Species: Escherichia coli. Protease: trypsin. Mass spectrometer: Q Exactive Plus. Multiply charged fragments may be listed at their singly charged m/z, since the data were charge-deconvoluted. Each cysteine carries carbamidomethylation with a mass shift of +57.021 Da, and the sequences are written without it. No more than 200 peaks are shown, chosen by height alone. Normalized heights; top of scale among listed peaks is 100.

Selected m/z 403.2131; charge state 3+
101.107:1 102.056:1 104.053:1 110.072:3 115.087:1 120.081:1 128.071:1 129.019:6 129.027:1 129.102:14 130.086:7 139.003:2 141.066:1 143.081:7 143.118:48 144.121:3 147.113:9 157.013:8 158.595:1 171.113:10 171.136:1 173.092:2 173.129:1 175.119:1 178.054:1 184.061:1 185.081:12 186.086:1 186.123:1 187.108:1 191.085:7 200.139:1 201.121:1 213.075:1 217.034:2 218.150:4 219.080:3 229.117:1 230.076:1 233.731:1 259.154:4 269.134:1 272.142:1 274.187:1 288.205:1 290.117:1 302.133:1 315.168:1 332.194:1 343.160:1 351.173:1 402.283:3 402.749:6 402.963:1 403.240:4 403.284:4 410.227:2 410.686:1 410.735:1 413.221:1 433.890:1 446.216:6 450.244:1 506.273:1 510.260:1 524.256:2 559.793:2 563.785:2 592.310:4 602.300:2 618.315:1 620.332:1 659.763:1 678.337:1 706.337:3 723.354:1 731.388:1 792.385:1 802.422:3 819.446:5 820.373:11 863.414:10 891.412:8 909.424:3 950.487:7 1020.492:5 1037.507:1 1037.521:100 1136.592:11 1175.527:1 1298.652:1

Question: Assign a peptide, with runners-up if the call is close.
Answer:
1) AVSMARPYNAK [near certain]

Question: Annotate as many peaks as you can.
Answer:
| m/z | ion |
|---|---|
| 147.11 | y1 +K |
| 218.15 | y2 +A |
| 332.19 | y3 +N |
| 592.31 | y5 +PY |
| 819.45 | y7 +AR |
| 410.23 | y7++ |
| 950.49 | y8 +M |
| 1037.52 | y9 +S |
| 1136.59 | y10 +V |
| 171.11 | b2 +AV |
| 129.10 | y1-H2O |
| 130.09 | y1-NH3 |
| 200.14 | y2-H2O |
| 201.12 | y2-NH3 |
| 315.17 | y3-NH3 |
| 731.39 | y6-NH3 |
| 802.42 | y7-NH3 |
| 1020.49 | y9-NH3 |
| 510.26 | y9-H2O++ |
| 559.79 | y10-H2O++ |
| 143.12 | a2 |
| 186.09 | internal NA |
| 187.11 | internal VS |
| 191.09 | internal SM-CO |
| 219.08 | internal SM |
| 290.12 | internal SMA |
| 446.22 | internal SMAR |
| 101.11 | Imm-K |
| 104.05 | Imm-M |
| 144.12 | a2 iso1 |

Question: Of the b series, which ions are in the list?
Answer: b2.

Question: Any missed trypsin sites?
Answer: No missed sites.

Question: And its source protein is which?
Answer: Universal stress protein A (uspA, P0AED2), residues 23 to 33.